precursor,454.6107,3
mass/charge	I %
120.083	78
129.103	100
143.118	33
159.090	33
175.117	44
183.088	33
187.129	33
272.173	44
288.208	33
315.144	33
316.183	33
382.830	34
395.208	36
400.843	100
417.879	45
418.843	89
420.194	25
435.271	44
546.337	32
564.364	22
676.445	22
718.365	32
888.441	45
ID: KLTLDDLKLFR, 90%
Mods: none | Share of listed intensity explained: 22% | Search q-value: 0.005 | Protein: Pyruvate dehydrogenase E1 component (aceE, Q8NNF6) | Taxon: Corynebacterium glutamicum | Neutral mass: 1360.810 Da
Annotated peaks: 120.083 = imm F, 175.117 = y1, 435.271 = y3, 546.337 = y4-NH3, 676.445 = y5

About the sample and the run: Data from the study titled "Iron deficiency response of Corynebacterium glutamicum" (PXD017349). Species: Corynebacterium glutamicum ATCC 13032. Conditions of this sample: strain: ATCC 13032; genotype: wild type; material: cells; medium: glucose minimal medium; time: late exponential phase; treatment: regular iron; dose: 36 µM iron. For digestion, trypsin was used. Tandem mass spectra were obtained on TripleTOF 6600.